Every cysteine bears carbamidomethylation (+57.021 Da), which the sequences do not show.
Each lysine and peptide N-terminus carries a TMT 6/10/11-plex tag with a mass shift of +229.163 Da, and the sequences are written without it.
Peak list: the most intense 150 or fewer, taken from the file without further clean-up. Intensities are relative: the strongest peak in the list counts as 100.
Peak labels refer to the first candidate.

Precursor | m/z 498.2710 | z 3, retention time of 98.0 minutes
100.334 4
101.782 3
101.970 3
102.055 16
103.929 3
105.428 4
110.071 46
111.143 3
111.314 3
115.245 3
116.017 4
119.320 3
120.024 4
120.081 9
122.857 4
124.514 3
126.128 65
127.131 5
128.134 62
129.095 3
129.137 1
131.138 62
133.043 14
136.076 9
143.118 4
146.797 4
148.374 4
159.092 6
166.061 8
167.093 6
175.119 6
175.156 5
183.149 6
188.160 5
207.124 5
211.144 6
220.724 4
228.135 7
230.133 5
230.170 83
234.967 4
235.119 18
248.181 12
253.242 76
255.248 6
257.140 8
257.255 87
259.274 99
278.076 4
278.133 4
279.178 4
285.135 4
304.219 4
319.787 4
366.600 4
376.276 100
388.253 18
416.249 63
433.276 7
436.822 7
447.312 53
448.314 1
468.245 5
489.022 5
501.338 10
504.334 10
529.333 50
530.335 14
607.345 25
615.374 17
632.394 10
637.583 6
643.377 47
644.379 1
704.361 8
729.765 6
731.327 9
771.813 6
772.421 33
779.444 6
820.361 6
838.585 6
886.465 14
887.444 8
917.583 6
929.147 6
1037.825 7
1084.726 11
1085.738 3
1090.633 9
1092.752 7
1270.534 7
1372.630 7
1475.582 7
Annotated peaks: 376.276: y1 +K; 447.312: y2 +A; 607.345: y3 +C; 416.249: b1 +W; 529.333: b2 +I; 643.377: b3 +N; 772.421: b4 +E; 886.465: b5 +N; 704.361: y4-NH3; 388.253: a1; 501.338: a2; 615.374: a3; 102.055: immonium E; 133.043: immonium C(cam); 159.092: immonium W; 230.170: cleaved tag; 126.128: tag reporter; 127.131: tag reporter; 128.134: tag reporter; 129.137: tag reporter; 131.138: tag reporter; 448.314: y2 isotope; 530.335: b2 isotope; 644.379: b3 isotope
Putative peptide: WINENCAK
How sure: high, 99%
Modified residues: only the fixed ones
Formula: C60[13C]8H107N15[15N]2O18S
Theoretical neutral mass: 1491.7910 Da
Mass error: +0.1 ppm
Backbone bonds with an ion: 7 of 7
Protein match: Adenosylhomocysteinase (MGAL_10B091492, A0A8B6DSL8)
Protein's organism: Mytilus galloprovincialis
Order not shown by the fragments: none

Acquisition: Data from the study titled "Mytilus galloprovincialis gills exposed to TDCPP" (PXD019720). Derived from Mytilus galloprovincialis. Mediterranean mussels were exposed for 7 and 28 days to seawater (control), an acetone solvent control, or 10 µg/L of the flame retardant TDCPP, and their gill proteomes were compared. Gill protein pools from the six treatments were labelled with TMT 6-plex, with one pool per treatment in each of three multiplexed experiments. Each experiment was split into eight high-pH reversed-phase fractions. The sample: run type: fraction series; material: gills; mixed conditions: control, solvent control (acetone) and TDCPP 10 µg/L at 7 and 28 days; extract: high pH reversed-phase peptide fraction; fraction: fraction 6. Digestion protease: trypsin. The instrument in this experiment was LTQ Orbitrap Elite.